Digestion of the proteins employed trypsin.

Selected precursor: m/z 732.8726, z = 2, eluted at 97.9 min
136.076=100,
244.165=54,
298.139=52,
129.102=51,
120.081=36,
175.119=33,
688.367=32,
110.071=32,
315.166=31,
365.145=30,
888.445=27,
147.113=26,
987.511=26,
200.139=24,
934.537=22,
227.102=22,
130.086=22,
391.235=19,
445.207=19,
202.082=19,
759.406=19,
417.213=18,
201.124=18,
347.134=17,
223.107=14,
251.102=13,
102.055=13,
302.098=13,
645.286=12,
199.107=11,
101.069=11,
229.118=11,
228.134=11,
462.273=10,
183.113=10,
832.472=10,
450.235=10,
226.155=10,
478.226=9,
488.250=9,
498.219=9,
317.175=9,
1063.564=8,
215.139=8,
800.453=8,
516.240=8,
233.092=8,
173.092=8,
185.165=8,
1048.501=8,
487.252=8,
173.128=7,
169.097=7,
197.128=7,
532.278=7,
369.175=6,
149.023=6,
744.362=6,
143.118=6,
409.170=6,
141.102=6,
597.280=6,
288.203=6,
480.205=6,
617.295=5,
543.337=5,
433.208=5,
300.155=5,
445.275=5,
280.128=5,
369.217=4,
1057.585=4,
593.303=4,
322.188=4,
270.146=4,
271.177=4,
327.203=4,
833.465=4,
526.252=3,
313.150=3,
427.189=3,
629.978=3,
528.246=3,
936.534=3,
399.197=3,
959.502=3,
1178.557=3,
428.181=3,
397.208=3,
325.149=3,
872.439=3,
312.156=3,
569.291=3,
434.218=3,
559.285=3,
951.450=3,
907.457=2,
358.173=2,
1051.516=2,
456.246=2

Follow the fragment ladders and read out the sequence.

The precursor at m/z 732.8726 with charge 2+ has a neutral mass of 1463.731 Da.

We read the y series from the C-terminus, starting from water plus a proton (19.018):
y1 147.113: +128.095 = K
y2 244.165: +97.052 = P
y3 391.235: +147.070 = F
y4 462.273: +71.038 = A
y6 688.367: +226.094 = a gap that may be E + P (this step gives no order)
y7 759.406: +71.039 = A
y8 888.445: +129.039 = E
y9 987.511: +99.066 = V
MH+ - last y ion: 477.23 = a gap, not read here

b series | from N-terminus | start H+ (1.007):
b2 251.102: +250.095 = a gap that may be S + Y (this step gives no order)
b3 365.145: +114.043 = N
b4 478.226: +113.081 = L/I

So far the sequence reads [250.095 Da]NLVEA[226.094 Da]AFPK, with masses in place of the unread parts. Each L may be isoleucine.

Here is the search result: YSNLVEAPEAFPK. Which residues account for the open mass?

YS weighs 250.095, for the gap of 250.095.
PE weighs 226.095, for the gap of 226.094.
The peptide's calculated mass is 1463.730 Da.

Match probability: 0.99
Fragment ions: 102.055 imm. E; 120.081 imm. F; 129.102 y1-18; 130.086 y1-17; 136.076 imm. Y; 147.113 y1; 223.107 a2; 226.155 y2-18; 233.092 b2-18; 244.165 y2; 251.102 b2; 280.128 EAP-18 internal; 298.139 EAP internal; 300.155 VEA internal; 315.166 SNL internal; 327.203 NLV internal; 347.134 b3-18; 365.145 b3; 369.175 APEA internal; 391.235 y3; 397.208 VEAP internal; 445.207 PEAF internal; 450.235 a4; 456.246 NLVE internal; 462.273 y4; 478.226 b4; 559.285 b5-18; 688.367 y6; 759.406 y7; 888.445 y8; 987.511 y9